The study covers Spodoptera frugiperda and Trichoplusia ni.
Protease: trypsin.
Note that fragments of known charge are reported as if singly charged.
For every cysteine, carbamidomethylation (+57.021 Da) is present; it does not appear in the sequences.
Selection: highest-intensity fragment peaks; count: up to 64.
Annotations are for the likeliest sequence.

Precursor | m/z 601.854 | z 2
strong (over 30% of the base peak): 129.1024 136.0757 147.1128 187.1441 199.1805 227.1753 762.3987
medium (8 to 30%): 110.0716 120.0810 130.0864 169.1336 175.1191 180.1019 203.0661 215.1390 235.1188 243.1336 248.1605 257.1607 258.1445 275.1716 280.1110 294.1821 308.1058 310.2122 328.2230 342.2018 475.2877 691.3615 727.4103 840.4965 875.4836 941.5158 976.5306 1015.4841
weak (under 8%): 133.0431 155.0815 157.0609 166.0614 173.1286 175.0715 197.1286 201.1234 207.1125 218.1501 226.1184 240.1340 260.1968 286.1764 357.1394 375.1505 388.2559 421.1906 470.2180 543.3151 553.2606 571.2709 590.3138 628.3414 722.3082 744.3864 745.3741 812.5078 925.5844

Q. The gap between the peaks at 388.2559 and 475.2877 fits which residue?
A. Delta = 87.0318; match: serine (S) (residue mass 87.0320).

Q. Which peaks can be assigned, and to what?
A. 147.1128 -> y1, 275.1716 -> y2, 388.2559 -> y3, 475.2877 -> y4, 590.3138 -> y5, 691.3615 -> y6, 762.3987 -> y7, 875.4836 -> y8, 976.5306 -> y9, 227.1753 -> b2, 328.2230 -> b3, 129.1024 -> y1-H2O, 130.0864 -> y1-NH3, 257.1607 -> y2-H2O, 258.1445 -> y2-NH3, 744.3864 -> y7-H2O, 745.3741 -> y7-NH3, 310.2122 -> b3-H2O, 199.1805 -> a2, 173.1286 -> int SI-CO, 175.0715 -> int DS-CO, 187.1441 -> int IT-CO, 197.1286 -> int IT-H2O, 201.1234 -> int SI, 203.0661 -> int DS, 215.1390 -> int IT, 286.1764 -> int TIA, 375.1505 -> int ATDS

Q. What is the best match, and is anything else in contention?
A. IITIATDSIQK (99%)

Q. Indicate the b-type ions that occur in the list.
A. b2 and b3.

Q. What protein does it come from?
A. DNA-directed RNA polymerase subunit (LOC118268830, A0A9R0D404, Spodoptera frugiperda), residues 482 to 492 (not unique: other genes encoding it, 1).

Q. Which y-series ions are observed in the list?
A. y1, y2, y3, y4, y5, y6, y7, y8 and y9.